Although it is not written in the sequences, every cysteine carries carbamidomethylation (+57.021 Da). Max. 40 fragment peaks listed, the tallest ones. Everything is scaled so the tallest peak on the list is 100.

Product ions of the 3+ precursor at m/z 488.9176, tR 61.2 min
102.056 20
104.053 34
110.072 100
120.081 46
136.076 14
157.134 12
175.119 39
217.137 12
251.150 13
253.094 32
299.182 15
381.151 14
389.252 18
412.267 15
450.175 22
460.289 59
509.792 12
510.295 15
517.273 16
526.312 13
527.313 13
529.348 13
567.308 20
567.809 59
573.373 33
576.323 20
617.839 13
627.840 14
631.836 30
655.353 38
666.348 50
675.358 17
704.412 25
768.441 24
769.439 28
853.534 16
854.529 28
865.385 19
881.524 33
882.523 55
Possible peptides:
- ASEAETTAMIATIR, probability 90%
Mods: none
Formula: C60H105N17O23S
Error: +1.3 ppm
Explained intensity: 21%
Bond coverage: 5 of 13
From protein: Threonine synthase (Pden_4315, A1BA35)
Organism: Paracoccus denitrificans
Measured neutral mass: 1463.731 Da
Order not shown by the fragments: A1-A8, T12-I13
Ions assigned: Imm-E 102.056, Imm-M 104.053, y1 175.119, y3 389.252, y4 460.289, y5 573.373, y6 704.412

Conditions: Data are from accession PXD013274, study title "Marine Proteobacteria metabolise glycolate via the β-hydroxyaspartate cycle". Species: Paracoccus denitrificans PD1222. Recorded for this sample: strain: PD1222; material: cells; time: mid-exponential phase; extract: SDS lysate, tryptic peptides (SP3). Proteins were cut into peptides with trypsin. The instrument was Q Exactive.